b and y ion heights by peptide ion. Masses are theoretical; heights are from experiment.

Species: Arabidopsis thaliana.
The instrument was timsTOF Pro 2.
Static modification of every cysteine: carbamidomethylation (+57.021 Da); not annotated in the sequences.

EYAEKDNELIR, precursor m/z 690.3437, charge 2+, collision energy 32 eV
621.288, int 66 b_5
644.373, int 272 y_5
736.315, int 787 b_6
759.400, int 162 y_6
887.495, int 360 y_7
979.400, int 632 b_8
1016.537, int 478 y_8
1087.574, int 272 y_9
1205.568, int 1000 b_10

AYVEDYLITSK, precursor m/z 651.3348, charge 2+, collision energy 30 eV
234.145, int 144 y_2
235.108, int 191 b_2
334.176, int 115 b_3
335.193, int 88 y_3
448.277, int 211 y_4
463.219, int 112 b_4
561.361, int 243 y_5
578.246, int 126 b_5
724.424, int 304 y_6
741.309, int 91 b_6
839.451, int 504 y_7
854.393, int 124 b_7
967.477, int 47 b_8
968.494, int 1000 y_8
1067.562, int 684 y_9
1068.525, int 49 b_9
1230.625, int 24 y_10

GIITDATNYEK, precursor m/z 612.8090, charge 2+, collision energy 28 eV
385.245, int 650 b_4
654.309, int 877 y_5
725.346, int 301 y_6
840.373, int 877 y_7
941.421, int 1000 y_8
949.463, int 460 b_9
1054.505, int 356 y_9

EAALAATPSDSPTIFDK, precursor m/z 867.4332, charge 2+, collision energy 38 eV
409.208, int 565 y_3
456.245, int 1000 b_5
527.282, int 652 b_6
623.340, int 896 y_5
628.330, int 696 b_7
720.393, int 696 y_6
922.452, int 530 y_8
1009.484, int 904 y_9
1106.536, int 374 y_10
1111.527, int 452 b_12
1207.584, int 722 y_11
1278.621, int 130 y_12
1349.658, int 896 y_13

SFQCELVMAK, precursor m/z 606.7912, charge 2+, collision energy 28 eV
349.190, int 1000 y_3
448.259, int 497 y_4
561.343, int 364 y_5
850.416, int 384 y_7
978.475, int 311 y_8

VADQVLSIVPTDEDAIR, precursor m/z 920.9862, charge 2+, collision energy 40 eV
286.140, int 497 b_3
359.240, int 685 y_3
414.198, int 503 b_4
513.267, int 409 b_5
603.310, int 425 y_5
626.351, int 204 b_6
713.383, int 193 b_7
718.337, int 448 y_6
826.467, int 967 b_8
916.437, int 1000 y_8
925.535, int 381 b_9
1015.505, int 337 y_9
1128.589, int 326 y_10
1215.622, int 989 y_11
1328.706, int 260 y_12
1427.774, int 293 y_13

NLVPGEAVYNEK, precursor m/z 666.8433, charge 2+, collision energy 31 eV
327.203, int 1000 b_3
553.262, int 647 y_4
652.330, int 431 y_5
681.357, int 343 b_7
723.367, int 314 y_6
909.431, int 392 y_8
1006.484, int 976 y_9
1105.552, int 245 y_10

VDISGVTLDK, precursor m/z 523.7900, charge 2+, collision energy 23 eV
328.187, int 1000 b_3
415.219, int 604 b_4
476.271, int 591 y_4
575.340, int 333 y_5
632.361, int 812 y_6
719.393, int 729 y_7
832.477, int 874 y_8
947.504, int 440 y_9

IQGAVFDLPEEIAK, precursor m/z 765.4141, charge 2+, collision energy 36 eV
242.150, int 632 b_2
331.234, int 374 y_3
370.208, int 205 b_4
460.277, int 416 y_4
469.277, int 807 b_5
589.319, int 440 y_5
616.345, int 536 b_6
686.372, int 1000 y_6
731.372, int 723 b_7
799.456, int 747 y_7
844.456, int 494 b_8
914.483, int 259 y_8
1061.551, int 482 y_9
1160.620, int 536 y_10
1199.594, int 422 b_11
1231.657, int 247 y_11
1288.678, int 404 y_12

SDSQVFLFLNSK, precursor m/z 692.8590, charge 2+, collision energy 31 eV
234.145, int 629 y_2
418.157, int 762 b_4
461.272, int 503 y_4
517.225, int 762 b_5
608.340, int 543 y_5
721.424, int 636 y_6
777.378, int 675 b_7
868.493, int 1000 y_7
924.446, int 762 b_8
967.561, int 695 y_8
1037.530, int 589 b_9
1095.620, int 371 y_9

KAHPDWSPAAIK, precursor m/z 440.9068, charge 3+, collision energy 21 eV
331.234, int 581 y_3
337.198, int 948 b_3
402.271, int 690 y_4
492.761, int 716 y_9^2
499.324, int 793 y_5
531.262, int 606 b_10^2
549.278, int 910 b_5
586.356, int 665 y_6
735.357, int 471 b_6
772.435, int 1000 y_7
822.389, int 335 b_7
887.462, int 187 y_8

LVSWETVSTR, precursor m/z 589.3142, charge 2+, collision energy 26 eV
300.192, int 1000 b_3
563.315, int 973 y_5
692.357, int 716 y_6
878.437, int 661 y_7
965.469, int 872 y_8
1064.537, int 679 y_9

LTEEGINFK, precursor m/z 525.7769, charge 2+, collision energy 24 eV
344.182, int 1000 b_3
408.224, int 648 y_3
578.330, int 824 y_5
707.372, int 776 y_6
836.415, int 496 y_7
937.463, int 544 y_8

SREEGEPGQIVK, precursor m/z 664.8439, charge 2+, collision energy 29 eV
487.324, int 585 y_4
641.398, int 975 y_6
688.290, int 1000 b_6
770.441, int 441 y_7
785.342, int 593 b_7
827.462, int 848 y_8
842.364, int 593 b_8
970.422, int 720 b_9
1083.506, int 76 b_10
1085.547, int 585 y_10